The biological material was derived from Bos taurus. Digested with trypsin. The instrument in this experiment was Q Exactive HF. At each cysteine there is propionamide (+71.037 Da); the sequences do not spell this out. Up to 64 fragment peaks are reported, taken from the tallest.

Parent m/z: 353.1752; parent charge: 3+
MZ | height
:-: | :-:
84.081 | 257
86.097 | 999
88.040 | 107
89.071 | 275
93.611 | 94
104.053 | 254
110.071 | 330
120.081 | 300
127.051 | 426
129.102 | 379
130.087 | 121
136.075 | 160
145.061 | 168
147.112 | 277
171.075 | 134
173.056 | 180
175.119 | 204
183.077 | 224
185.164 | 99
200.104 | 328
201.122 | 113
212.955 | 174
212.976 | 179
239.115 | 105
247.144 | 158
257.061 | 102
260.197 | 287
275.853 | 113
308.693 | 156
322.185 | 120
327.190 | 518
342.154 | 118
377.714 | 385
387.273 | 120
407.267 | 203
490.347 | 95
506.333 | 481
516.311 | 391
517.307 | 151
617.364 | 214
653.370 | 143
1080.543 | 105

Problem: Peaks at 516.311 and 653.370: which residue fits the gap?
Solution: They sit 137.059 apart, and that matches histidine (H) (residue mass 137.059).

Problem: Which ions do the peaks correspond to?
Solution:
y1 +R: 175.119
y3 +LV: 387.273
y4 +E: 516.311
y5 +H: 653.370
y5 2+: 327.190
y6 2+ +T: 377.714
b2 +GD: 173.056
a2: 145.061
immonium L/I: 86.097
immonium D: 88.040
immonium M: 104.053
immonium H: 110.071

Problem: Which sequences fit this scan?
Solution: GDMTHELVR, 99%

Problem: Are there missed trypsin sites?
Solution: The peptide contains none.

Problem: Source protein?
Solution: Tensin-1 (TNS1, Q9GLM4), residues 1665 to 1673.

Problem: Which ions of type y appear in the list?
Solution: y1, y3, y4, y5 and y6.

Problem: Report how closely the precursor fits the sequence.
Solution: The calculated m/z comes out at 353.1747, for an error of +1.5 ppm.